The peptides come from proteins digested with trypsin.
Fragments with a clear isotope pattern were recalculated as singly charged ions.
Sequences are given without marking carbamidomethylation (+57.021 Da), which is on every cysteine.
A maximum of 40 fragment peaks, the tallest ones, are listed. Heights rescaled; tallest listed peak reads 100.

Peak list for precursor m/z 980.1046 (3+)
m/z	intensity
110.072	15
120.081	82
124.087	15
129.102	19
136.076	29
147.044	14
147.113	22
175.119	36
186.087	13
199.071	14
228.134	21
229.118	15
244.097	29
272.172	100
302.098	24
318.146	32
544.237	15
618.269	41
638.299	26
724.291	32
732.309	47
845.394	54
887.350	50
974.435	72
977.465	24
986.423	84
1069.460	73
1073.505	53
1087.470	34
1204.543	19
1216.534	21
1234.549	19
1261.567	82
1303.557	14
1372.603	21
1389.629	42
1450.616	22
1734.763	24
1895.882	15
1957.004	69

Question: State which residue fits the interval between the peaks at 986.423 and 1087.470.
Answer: Peak-to-peak difference 101.047; matches threonine (T), residue mass 101.048.

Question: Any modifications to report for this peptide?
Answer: None to report.

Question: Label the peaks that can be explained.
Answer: 175.119 -> y1, 272.172 -> y2, 618.269 -> y5, 732.309 -> y6, 845.394 -> y7, 974.435 -> y8, 1073.505 -> y9, 1204.543 -> y10, 1261.567 -> y11, 1389.629 -> y12, 1372.603 -> y24^2, 724.291 -> b7, 887.350 -> b8, 986.423 -> b9, 1087.470 -> b10, 544.237 -> b10^2, 1234.549 -> b11, 1450.616 -> b13, 1734.763 -> b16, 1069.460 -> b10-H2O, 1216.534 -> b11-H2O, 1303.557 -> b12-H2O, 186.087 -> internal QG, 228.134 -> internal VQ, 229.118 -> internal EV, 302.098 -> internal EDG, 110.072 -> immonium H, 120.081 -> immonium F, 136.076 -> immonium Y

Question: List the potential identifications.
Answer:
1. HGLEDGDYVTFSEVQGMVELNGCEPR | near certain

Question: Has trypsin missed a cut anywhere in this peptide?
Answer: Count: 0.